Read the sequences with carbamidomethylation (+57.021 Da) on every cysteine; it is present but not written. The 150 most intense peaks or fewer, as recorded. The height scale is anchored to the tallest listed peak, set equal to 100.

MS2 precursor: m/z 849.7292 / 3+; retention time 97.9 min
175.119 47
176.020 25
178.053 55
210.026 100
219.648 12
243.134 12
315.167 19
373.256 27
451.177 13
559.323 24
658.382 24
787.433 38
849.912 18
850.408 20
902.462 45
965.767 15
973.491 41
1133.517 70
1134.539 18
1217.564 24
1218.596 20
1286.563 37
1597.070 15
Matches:
1. KADNHEDLFSEKCADEVADVVR - 0.90
Calculated monoisotopic mass: 2546.1707 Da; Cleavages seen: 10 of 21; From protein: Uncharacterized protein (LtaPh_1706900, A0A640KEJ8); Residues: 340-361; Protein's organism: Leishmania tarentolae; Precursor neutral mass: 2546.166 Da
Peak labels:
ion	m/z
y1	175.12
b3	315.17
y3	373.26
y5	559.32
y6	658.38
y7	787.43
y8	902.46
y9	973.49
y10	1133.52
b11	1286.56

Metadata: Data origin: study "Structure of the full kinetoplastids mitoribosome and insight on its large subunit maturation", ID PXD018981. The study covers Leishmania tarentolae and Trypanosoma cruzi cruzi. The enzyme used for digestion was trypsin. Instrument used: Q Exactive. Fragmentation used: HCD.